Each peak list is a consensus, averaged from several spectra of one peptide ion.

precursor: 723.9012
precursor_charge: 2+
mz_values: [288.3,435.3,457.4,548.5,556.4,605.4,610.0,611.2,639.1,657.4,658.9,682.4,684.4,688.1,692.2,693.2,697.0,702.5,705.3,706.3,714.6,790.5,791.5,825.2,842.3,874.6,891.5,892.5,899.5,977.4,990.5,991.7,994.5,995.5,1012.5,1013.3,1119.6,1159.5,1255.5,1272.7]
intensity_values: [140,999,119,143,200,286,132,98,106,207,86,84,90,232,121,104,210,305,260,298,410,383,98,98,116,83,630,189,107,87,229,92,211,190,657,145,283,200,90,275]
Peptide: DLVEVTANGIFLR
Probability correct: 0.99
Calculated mass: 1445.7878 Da
Intensity explained: 68%
Bonds covered: 10 of 12
Taxon: Schizosaccharomyces pombe
Peak identities: y2 288.3, y3 435.3, b4 457.4, y4 548.5, b5 556.4, y5 605.4, y11 2+ 610.0, b6 657.4, precursor-H2O 2+ 714.6, y7 790.5, y7 isotope 791.5, b8 842.3, y8 891.5, y8 isotope 892.5, b9 899.5, y9 990.5, b10-H2O 994.5, b10 1012.5, y10 1119.6, b11 1159.5, b12 1272.7

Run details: Source organism: Schizosaccharomyces pombe. Which fragmentation method? CID. Fragment tolerance: 0.5 m/z.